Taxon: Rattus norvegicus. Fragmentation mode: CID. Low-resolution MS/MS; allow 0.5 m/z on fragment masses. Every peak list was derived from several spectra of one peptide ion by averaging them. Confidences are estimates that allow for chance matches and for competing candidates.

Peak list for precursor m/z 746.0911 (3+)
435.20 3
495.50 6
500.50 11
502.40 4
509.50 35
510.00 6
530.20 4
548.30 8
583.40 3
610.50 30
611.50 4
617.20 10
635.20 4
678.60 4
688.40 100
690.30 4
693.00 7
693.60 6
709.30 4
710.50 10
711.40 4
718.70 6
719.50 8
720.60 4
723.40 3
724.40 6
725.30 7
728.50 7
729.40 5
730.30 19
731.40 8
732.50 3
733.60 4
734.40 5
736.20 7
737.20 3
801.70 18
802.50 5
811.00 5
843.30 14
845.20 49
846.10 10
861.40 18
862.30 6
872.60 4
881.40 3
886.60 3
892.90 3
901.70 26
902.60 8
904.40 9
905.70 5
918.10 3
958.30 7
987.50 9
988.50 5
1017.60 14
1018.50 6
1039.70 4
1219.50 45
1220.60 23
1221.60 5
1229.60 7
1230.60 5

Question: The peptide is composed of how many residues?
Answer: Length: 19 residues.

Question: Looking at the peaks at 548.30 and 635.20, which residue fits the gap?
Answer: The separation is 86.90, consistent with serine (S) at residue mass 87.03.

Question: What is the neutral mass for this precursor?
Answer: Mass (neutral) 2235.251 Da, computed as (m/z − 1.00728) × 3.

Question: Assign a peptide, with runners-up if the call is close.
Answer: ASYLLSLLRPQIYTDLELK (99%)

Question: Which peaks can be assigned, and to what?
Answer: 435.20 (b4), 500.50 (b9-H2O^2+), 509.50 (b9^2+), 530.20 (b5-H2O), 548.30 (b5), 610.50 (y10^2+), 617.20 (y5), 635.20 (b6), 688.40 (y11^2+), 730.30 (b7-H2O), 731.40 (b7-H2O M+1), 801.70 (y13^2+ or b14-H2O^2+), 843.30 (b8-H2O), 845.20 (y14^2+), 861.40 (b8), 862.30 (b8 M+1), 881.40 (y7), 901.70 (y15^2+), 1017.60 (b9), 1018.50 (b9 M+1), 1039.70 (y17^2+), 1219.50 (y10), 1220.60 (y10 M+1)